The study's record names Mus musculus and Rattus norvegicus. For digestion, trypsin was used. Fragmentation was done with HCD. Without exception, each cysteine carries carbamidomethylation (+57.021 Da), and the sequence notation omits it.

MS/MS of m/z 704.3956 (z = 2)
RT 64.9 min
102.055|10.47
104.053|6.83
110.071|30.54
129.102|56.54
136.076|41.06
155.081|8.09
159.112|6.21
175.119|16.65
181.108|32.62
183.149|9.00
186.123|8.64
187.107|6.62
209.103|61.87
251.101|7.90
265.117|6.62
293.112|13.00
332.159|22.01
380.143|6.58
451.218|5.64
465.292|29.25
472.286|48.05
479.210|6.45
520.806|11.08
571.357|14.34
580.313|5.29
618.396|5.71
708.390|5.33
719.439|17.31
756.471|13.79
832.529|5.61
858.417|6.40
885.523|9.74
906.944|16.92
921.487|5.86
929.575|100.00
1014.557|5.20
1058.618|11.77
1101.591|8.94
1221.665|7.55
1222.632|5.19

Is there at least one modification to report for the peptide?
No, none to report.

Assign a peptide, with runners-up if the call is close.
VSYEPITTTLKR
Confidence: 99%
Alternatives: none in contention

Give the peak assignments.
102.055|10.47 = immonium E
104.053|6.83 = ?
110.071|30.54 = ?
129.102|56.54 = ?
136.076|41.06 = immonium Y
155.081|8.09 = ?
159.112|6.21 = a2
175.119|16.65 = y1
181.108|32.62 = ?
183.149|9.00 = ?
186.123|8.64 = ?
187.107|6.62 = b2
209.103|61.87 = ?
251.101|7.90 = internal SY
265.117|6.62 = internal YE-CO
293.112|13.00 = internal YE
332.159|22.01 = b3-H2O
380.143|6.58 = internal SYE
451.218|5.64 = a4
465.292|29.25 = y8²⁺
472.286|48.05 = ?
479.210|6.45 = b4
520.806|11.08 = y9-H2O²⁺
571.357|14.34 = ?
580.313|5.29 = ?
618.396|5.71 = y5
708.390|5.33 = ?
719.439|17.31 = y6
756.471|13.79 = ?
832.529|5.61 = y7
858.417|6.40 = ?
885.523|9.74 = ?
906.944|16.92 = ?
921.487|5.86 = ?
929.575|100.00 = y8
1014.557|5.20 = ?
1058.618|11.77 = y9
1101.591|8.94 = ?
1221.665|7.55 = ?
1222.632|5.19 = ?